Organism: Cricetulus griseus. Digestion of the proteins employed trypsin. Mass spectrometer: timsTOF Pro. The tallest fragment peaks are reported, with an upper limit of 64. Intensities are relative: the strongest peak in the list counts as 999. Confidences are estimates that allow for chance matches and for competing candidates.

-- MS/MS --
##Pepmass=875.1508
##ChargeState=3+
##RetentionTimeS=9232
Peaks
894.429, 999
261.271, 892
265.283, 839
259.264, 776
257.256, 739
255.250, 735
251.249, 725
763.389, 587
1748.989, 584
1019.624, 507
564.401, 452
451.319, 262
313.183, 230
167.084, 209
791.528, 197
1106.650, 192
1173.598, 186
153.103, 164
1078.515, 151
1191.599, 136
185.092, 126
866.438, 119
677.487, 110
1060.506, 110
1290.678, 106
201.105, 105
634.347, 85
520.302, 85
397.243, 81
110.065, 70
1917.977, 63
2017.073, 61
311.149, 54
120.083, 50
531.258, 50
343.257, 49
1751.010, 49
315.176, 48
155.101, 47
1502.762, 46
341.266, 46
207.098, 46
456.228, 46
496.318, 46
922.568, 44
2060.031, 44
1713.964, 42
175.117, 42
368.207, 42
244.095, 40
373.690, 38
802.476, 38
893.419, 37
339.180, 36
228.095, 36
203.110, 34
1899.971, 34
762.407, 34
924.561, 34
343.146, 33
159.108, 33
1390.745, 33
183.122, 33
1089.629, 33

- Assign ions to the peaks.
  451.319 → y1
564.401 → y2
677.487 → y3
791.528 → y4
922.568 → y5
1019.624 → y6
1106.650 → y7
520.302 → b2
634.347 → b3
763.389 → b4
894.429 → b5
1078.515 → b7
1191.599 → b8
1290.678 → b9
2060.031 → b16
1089.629 → y7-17
1060.506 → b7-18
1173.598 → b8-18
866.438 → a5
397.243 → int(PSIV)
456.228 → int(PMNL)

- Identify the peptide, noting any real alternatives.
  {"(tmtpro)-SQNEMPSIVVQSPMNLLK(tmtpro)": "almost certain, 99%"}

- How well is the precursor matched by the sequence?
  Compared with the calculated m/z (875.1530), the error amounts to -2.5 ppm.